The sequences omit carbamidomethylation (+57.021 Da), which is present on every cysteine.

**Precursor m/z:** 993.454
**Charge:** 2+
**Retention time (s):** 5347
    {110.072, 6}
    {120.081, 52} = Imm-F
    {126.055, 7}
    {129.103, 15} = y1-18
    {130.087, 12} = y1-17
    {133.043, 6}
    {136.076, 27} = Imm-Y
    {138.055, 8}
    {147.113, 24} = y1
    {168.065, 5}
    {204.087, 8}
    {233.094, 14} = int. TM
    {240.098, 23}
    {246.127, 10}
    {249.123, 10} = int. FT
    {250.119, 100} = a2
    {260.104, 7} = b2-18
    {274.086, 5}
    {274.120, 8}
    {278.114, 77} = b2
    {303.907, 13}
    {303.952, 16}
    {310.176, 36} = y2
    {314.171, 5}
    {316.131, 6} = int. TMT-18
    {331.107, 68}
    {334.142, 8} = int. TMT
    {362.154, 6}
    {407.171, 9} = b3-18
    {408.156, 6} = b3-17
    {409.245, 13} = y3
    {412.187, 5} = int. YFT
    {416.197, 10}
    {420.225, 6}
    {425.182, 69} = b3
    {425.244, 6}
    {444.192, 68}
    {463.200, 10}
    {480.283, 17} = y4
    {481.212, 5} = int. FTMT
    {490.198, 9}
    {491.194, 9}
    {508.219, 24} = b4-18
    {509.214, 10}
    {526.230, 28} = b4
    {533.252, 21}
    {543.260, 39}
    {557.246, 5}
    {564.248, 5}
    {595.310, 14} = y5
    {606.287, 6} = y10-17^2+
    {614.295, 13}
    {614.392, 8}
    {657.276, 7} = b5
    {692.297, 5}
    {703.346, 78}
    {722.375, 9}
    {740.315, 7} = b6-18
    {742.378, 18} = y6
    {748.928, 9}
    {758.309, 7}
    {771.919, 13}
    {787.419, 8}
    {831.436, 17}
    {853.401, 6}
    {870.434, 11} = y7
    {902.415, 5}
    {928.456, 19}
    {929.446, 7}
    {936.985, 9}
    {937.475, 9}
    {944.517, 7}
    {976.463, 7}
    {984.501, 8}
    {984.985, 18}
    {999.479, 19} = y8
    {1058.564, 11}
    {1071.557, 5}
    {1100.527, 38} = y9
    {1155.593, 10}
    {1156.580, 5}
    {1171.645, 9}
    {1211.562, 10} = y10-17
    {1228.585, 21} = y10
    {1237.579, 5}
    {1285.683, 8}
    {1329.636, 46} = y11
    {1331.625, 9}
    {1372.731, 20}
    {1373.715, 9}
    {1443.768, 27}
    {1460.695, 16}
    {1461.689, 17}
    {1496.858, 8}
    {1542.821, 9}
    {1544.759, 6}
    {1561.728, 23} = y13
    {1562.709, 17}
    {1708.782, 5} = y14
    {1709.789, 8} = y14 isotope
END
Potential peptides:
  NYFTMTQTEQFDAVYK (high, 99%)
Intensity explained: 49%; Backbone bonds with an ion: 14 of 15; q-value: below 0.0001; Organism: Mus musculus; Observed mass: 1984.893 Da; Order not shown by the fragments: N1-Y2

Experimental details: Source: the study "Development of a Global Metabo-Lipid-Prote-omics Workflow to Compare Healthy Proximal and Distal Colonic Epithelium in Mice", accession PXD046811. The material is from Mus musculus. Digest: trypsin. Which instrument and fragmentation? Q Exactive HF-X and HCD.